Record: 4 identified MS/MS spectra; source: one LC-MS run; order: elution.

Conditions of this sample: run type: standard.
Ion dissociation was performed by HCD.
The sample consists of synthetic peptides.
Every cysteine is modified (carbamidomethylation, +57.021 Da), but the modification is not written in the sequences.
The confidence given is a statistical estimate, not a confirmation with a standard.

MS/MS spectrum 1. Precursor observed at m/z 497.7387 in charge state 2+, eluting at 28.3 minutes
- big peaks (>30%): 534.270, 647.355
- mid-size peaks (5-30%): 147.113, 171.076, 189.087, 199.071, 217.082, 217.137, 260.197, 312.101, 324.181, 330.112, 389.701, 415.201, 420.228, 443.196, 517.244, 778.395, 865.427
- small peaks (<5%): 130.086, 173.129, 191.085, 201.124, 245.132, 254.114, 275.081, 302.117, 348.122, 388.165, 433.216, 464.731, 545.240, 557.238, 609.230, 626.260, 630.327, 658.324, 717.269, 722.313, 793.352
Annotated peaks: 147.113 = y1; 260.197 = y2; 420.228 = y3; 534.270 = y4; 647.355 = y5; 324.181 = y5^2+; 778.395 = y6; 389.701 = y6^2+; 865.427 = y7; 433.216 = y7^2+; 217.082 = b2; 348.122 = b3; 130.086 = y1-17; 517.244 = y4-17; 630.327 = y5-17; 199.071 = b2-18; 330.112 = b3-18; 443.196 = b4-18; 557.238 = b5-18; 717.269 = b6-18; 189.087 = a2; 217.137 = MI-28 internal; 245.132 = MI internal; 275.081 = NC internal; 388.165 = INC internal
Best match: ESMINCIK
Probability correct: 99%
Also possible: none in contention

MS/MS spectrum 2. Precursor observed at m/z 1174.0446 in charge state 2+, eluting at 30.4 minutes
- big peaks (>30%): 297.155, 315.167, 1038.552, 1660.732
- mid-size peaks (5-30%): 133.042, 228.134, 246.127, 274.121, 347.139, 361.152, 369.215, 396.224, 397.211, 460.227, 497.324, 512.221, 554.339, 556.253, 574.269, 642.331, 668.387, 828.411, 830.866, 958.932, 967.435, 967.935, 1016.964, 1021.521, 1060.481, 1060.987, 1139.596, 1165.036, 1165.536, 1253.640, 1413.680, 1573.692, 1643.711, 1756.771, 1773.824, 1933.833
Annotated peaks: 497.324 = y4; 554.339 = y5; 668.387 = y6; 828.411 = y7; 1038.552 = y9; 1139.596 = y10; 1253.640 = y11; 1413.680 = y12; 1573.692 = y13; 1660.732 = y14; 830.866 = y14^2+; 1773.824 = y15; 1933.833 = y16; 967.435 = y16^2+; 1016.964 = y17^2+; 1060.481 = y18^2+; 228.134 = b2; 315.167 = b3; 574.269 = b5; 1021.521 = y9-17; 1643.711 = y14-17; 1756.771 = y15-17; 958.932 = y16-17^2+; 297.155 = b3-18; 396.224 = b4-18; 397.211 = b4-17; 556.253 = b5-18; 1165.036 = parent-18^2+; 1165.536 = parent-17^2+; 246.127 = CI-28 internal; 274.121 = CI internal; 347.139 = SVC internal; 361.152 = CIS internal; 133.042 = imm. C(cam); 967.935 = y16^2+ isotope; 1060.987 = y18^2+ isotope
Best match: LNSVCISCCNTPLCNGPRPK
Probability correct: 99%
Also possible: none in contention

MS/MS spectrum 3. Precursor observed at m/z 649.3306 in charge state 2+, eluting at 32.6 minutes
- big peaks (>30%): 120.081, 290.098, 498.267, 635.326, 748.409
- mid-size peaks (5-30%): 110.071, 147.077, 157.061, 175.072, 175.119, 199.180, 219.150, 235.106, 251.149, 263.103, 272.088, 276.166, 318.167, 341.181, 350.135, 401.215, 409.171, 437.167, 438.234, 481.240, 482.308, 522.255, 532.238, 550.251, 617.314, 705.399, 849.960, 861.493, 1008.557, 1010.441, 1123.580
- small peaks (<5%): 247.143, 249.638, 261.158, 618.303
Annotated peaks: 175.119 = y1; 401.215 = y3; 498.267 = y4; 635.326 = y5; 318.167 = y5^2+; 748.409 = y6; 861.493 = y7; 1008.557 = y8; 1123.580 = y9; 175.072 = b2; 290.098 = b3; 437.167 = b4; 550.251 = b5; 481.240 = y4-17; 617.314 = y5-18; 618.303 = y5-17; 157.061 = b2-18; 272.088 = b3-18; 532.238 = b5-18; 147.077 = a2; 409.171 = a4; 522.255 = a5; 235.106 = DF-28 internal; 251.149 = IH internal; 261.158 = FL internal; 263.103 = DF internal; 350.135 = SDF internal; 110.071 = imm. H; 120.081 = imm. F
Best match: SSDFLIHPPER
Probability correct: 99%
Also possible: none in contention

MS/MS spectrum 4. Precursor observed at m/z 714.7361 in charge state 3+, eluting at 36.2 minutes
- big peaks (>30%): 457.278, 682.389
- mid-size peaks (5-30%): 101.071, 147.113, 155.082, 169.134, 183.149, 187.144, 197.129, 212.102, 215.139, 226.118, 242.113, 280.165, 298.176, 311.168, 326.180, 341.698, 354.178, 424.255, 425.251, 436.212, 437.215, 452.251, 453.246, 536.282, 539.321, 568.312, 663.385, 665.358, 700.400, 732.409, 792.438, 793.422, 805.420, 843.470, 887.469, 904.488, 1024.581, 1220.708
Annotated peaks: 147.113 = y1; 700.400 = y6; 155.082 = b2; 242.113 = b3; 452.251 = b5; 805.420 = b9; 904.488 = b10; 457.278 = y4-18; 682.389 = y6-18; 341.698 = y6-18^2+; 1024.581 = y9-18; 1220.708 = y11-18; 887.469 = b10-17; 424.255 = a5; 169.134 = VP-28 internal; 187.144 = TL-28 internal; 197.129 = VP internal; 215.139 = TL internal; 226.118 = QP internal; 280.165 = SPL-18 internal; 298.176 = SPL internal; 354.178 = QPQ internal; 453.246 = PAGQV internal; 539.321 = PVTLQ internal; 101.071 = imm. Q
Best match: GPSPLPAGQVPVTLQPQTQVK
Probability correct: 90%
Also possible: none in contention